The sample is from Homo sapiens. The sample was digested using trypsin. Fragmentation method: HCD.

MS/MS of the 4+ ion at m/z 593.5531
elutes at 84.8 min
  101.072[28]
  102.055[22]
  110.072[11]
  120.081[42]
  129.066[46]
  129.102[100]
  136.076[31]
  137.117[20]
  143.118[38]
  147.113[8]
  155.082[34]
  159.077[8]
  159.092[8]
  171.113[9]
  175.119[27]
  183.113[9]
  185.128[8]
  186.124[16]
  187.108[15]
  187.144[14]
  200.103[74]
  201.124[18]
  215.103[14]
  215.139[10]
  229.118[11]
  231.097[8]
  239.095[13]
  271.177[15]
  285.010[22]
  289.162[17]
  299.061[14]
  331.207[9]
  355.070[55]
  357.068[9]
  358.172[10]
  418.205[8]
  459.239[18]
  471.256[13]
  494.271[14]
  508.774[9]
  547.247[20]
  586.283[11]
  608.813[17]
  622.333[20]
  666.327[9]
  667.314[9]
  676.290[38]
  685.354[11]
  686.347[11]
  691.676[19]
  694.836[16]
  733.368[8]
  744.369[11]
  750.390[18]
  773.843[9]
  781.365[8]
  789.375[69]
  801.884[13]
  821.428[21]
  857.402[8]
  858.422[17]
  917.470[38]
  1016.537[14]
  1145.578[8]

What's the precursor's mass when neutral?
It comes to 2370.183 Da, via (m/z − 1.00728) × 4.

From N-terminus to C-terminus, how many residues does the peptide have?
Peptide length = 23 residues.

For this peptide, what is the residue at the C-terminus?
Arginine (R)

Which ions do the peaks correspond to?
{"175.119": "y1 +R", "289.162": "y2 +N", "418.205": "y3 +E", "547.247": "y4 +E", "676.290": "y5 +E", "789.375": "y6 +L", "917.470": "y7 +K", "459.239": "y7(2+)", "1016.537": "y8 +V", "508.774": "y8(2+)", "1145.578": "y9 +E", "608.813": "y10(2+) +A", "666.327": "y11(2+) +N[Deamidated]", "694.836": "y12(2+) +G", "744.369": "y13(2+) +V", "801.884": "y14(2+) +D", "858.422": "y15(2+) +L", "691.676": "y19(3+)", "129.066": "b2 +GA", "200.103": "b3 +A", "101.072": "a2", "143.118": "int AV-CO", "171.113": "int AV", "186.124": "int GK", "187.108": "int VD-CO", "201.124": "int LD-CO", "215.103": "int VD", "229.118": "int LD", "358.172": "int DGGK", "102.055": "imm(E)"}

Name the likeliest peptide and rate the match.
GAAVDGGKLDVGN[Deamidated]AEVKLEEENR
Match confidence: 0.99

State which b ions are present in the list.
b2 and b3.